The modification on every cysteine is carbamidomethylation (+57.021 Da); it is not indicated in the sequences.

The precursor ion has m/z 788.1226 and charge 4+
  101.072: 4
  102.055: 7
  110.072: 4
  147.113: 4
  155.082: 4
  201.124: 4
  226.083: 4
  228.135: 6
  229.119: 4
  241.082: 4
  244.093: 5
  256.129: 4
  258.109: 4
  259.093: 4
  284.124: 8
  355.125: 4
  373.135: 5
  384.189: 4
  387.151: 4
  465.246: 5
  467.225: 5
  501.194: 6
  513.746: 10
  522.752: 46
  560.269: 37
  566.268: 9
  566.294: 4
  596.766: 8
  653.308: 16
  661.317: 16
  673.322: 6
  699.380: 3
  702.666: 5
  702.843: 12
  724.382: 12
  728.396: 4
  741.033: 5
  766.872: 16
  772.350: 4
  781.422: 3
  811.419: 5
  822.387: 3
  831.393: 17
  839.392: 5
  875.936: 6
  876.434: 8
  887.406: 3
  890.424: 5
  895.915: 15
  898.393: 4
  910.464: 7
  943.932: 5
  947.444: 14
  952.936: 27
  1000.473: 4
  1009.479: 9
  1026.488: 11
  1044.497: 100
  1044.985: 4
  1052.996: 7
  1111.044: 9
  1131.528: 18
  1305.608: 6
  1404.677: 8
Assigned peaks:
m/z 147.113: y1+ +K
m/z 560.269: y5+
m/z 661.317: y6+ +T
m/z 890.424: y8+ +TQ
m/z 947.444: y9+ +G
m/z 1044.497: y10+ +P
m/z 522.752: y10++
m/z 1131.528: y11+ +S
m/z 566.268: y11++
m/z 465.246: b4+
m/z 566.294: b5+ +T
m/z 839.392: b8+ +SGE
m/z 596.766: b11++ +HSE
m/z 1305.608: b12+ +L
m/z 653.308: b12++
m/z 1404.677: b13+ +V
m/z 702.843: b13++
m/z 766.872: b14++ +Q
m/z 831.393: b15++ +E
m/z 895.915: b16++ +E
m/z 952.936: b17++ +N
m/z 1009.479: b18++ +L
m/z 673.322: b18+++
m/z 1052.996: b19++ +S
m/z 772.350: y7-NH3+
m/z 1026.488: y10-H2O+
m/z 513.746: y10-H2O++
m/z 822.387: b15-H2O++
m/z 887.406: b16-NH3++
m/z 943.932: b17-H2O++
m/z 1000.473: b18-H2O++
m/z 155.082: int(PG)
m/z 201.124: int(LS)
m/z 226.083: int(EN-H2O)
m/z 228.135: int(VQ)
m/z 229.119: int(DL)
m/z 241.082: int(EE-H2O)
m/z 244.093: int(EN)
m/z 256.129: int(PGT)
m/z 258.109: int(QE)
m/z 259.093: int(EE)
m/z 355.125: int(EEN-H2O)
m/z 373.135: int(EEN)
m/z 384.189: int(PGTQ)
m/z 387.151: int(QEE)
m/z 467.225: int(DLHT)
m/z 501.194: int(QEEN)
m/z 101.072: imm. Q
m/z 102.055: imm. E
m/z 110.072: imm. H
Proposed peptide: VDLHTSGEHSELVQEENLSPGTQTPSNDK as its M+1 isotope, probable
Mods: none | Formula: C130H206N38O53 | Bonds covered: 17 of 28 | Protein match: Zinc finger protein 281 (ZNF281, Q9Y2X9) | Protein positions: 633-661 | Observed mass: 3148.461 Da (M+1 peak) | Residues the ladder does not order: V1-H4, S6-E8, H9-E11, T22-Q23, P25-D28

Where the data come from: In terms of species, the sample is from Homo sapiens. The sample: strain: U2OS; material: cells; method: Q Exactive HF. Peptides were produced with trypsin as the protease. Fragmentation by HCD.